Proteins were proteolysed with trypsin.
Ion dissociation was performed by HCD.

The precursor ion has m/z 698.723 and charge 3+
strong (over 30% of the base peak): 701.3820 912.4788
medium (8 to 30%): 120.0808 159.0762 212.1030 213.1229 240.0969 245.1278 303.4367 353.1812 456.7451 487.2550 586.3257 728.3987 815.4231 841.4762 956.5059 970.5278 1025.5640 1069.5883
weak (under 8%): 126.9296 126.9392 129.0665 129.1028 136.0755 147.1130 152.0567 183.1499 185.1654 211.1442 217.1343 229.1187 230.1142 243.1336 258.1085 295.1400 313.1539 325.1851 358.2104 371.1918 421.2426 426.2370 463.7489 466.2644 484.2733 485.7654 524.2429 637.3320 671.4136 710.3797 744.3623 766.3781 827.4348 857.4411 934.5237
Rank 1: EQILPFLEVIPNPSQLEK (very strong)
Modifications: none
Share of listed intensity explained: 82%
Neutral mass: 2093.147 Da
Order not fixed by the main ion series: E1-Q2, P5-F6, P13-E17
Marked peaks: 120.08: imm. F; 129.10: y1-H2O; 147.11: y1; 183.15: internal LP-CO; 211.14: internal LP; 212.10: internal PN; 217.13: internal PF-CO; 229.12: internal EV; 230.11: a2; 240.10: b2-H2O; 243.13: internal LE; 245.13: internal PF; 258.11: b2; 325.19: internal IPN; 353.18: b3-H2O; 358.21: internal LPF; 371.19: b3; 426.24: internal PSQL; 456.75: y8(2+); 466.26: b4-H2O; 484.27: b4; 487.26: internal PFLE; 524.24: internal PNPSQ; 586.33: y5-H2O; 637.33: internal PNPSQL; 701.38: y6; 710.38: b6-H2O; 728.40: b6; 815.42: y7; 841.48: b7; 912.48: y8; 970.53: b8; 1025.56: y9; 1069.59: b9